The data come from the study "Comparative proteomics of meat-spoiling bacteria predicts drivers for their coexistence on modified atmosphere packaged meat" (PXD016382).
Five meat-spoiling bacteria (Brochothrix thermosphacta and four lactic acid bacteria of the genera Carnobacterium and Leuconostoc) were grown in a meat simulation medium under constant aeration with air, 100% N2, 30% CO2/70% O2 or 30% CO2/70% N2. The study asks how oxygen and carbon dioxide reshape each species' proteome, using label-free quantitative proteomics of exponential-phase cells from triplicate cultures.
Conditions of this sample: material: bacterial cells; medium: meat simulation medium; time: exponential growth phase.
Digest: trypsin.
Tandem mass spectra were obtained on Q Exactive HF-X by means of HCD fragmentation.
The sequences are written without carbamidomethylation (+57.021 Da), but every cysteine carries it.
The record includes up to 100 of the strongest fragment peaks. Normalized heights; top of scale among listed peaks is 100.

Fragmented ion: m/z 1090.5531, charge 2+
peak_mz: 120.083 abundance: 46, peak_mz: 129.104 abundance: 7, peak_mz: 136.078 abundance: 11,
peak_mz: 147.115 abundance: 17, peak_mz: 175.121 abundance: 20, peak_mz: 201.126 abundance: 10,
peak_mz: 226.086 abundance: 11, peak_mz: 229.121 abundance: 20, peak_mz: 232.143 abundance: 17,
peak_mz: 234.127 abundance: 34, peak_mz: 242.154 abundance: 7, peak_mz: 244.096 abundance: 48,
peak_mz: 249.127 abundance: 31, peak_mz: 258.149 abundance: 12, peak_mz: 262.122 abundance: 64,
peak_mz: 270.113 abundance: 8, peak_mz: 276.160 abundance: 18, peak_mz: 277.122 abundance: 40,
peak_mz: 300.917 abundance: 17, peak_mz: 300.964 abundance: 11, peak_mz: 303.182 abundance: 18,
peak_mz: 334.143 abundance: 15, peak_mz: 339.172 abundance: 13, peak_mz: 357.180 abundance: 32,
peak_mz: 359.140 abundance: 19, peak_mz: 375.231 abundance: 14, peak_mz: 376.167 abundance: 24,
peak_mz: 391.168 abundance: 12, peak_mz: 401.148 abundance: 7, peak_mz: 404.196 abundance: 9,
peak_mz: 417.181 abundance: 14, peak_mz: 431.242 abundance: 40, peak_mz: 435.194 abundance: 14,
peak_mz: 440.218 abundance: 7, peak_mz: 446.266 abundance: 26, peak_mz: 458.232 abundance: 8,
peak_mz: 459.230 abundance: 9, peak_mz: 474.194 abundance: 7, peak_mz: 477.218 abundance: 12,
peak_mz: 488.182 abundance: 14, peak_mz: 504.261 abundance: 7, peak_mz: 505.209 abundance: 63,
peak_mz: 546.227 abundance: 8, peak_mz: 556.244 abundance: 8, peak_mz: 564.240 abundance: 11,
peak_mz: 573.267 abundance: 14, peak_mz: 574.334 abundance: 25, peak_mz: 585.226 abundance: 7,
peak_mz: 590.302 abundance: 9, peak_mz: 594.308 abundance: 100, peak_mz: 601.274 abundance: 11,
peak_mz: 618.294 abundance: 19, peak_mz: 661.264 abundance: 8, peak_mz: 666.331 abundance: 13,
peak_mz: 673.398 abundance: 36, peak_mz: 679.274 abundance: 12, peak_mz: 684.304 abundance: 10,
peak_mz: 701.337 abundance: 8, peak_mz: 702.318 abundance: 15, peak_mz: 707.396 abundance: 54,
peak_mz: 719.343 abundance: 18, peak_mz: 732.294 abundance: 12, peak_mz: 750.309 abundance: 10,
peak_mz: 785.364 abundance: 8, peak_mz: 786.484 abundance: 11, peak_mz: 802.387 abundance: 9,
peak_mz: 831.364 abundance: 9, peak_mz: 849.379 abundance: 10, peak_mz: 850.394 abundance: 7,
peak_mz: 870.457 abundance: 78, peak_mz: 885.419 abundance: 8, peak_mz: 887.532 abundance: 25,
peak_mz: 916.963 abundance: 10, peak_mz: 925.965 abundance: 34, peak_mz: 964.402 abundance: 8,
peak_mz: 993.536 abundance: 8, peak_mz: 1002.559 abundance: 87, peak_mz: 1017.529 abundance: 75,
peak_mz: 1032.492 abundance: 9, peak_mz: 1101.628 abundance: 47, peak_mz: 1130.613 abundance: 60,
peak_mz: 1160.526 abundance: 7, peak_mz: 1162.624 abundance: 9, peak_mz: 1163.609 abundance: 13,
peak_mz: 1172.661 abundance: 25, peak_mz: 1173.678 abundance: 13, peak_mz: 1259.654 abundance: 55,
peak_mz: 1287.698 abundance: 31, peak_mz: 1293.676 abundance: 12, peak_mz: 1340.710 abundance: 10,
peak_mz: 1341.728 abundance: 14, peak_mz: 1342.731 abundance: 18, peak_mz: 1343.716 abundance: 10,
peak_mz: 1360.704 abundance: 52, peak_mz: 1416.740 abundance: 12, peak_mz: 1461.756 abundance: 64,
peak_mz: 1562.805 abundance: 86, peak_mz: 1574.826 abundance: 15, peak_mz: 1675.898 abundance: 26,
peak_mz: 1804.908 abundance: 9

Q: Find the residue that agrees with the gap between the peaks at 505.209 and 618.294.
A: They sit 113.085 apart, and that matches leucine or isoleucine (L/I) (residue mass 113.084).

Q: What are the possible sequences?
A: NFNELTTTELFYIYQQR [near certain]

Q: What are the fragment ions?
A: 120.083 -> immonium F; 136.078 -> immonium Y; 175.121 -> y1; 226.086 -> NE-H2O internal; 234.127 -> a2; 244.096 -> NE internal; 262.122 -> b2; 303.182 -> y2; 339.172 -> NEL-H2O internal; 357.180 -> NEL internal; 359.140 -> b3-NH3; 376.167 -> b3; 391.168 -> FNE internal; 431.242 -> y3; 458.232 -> NELT internal; 477.218 -> a4; 488.182 -> b4-NH3; 505.209 -> b4; 590.302 -> a5; 594.308 -> y4; 601.274 -> b5-NH3; 618.294 -> b5; 701.337 -> b6-H2O; 702.318 -> b6-NH3; 707.396 -> y5; 719.343 -> b6; 802.387 -> b7-H2O; 870.457 -> y6; 1017.529 -> y7; 1130.613 -> y8; 1259.654 -> y9; 1360.704 -> y10; 1461.756 -> y11; 1562.805 -> y12; 1675.898 -> y13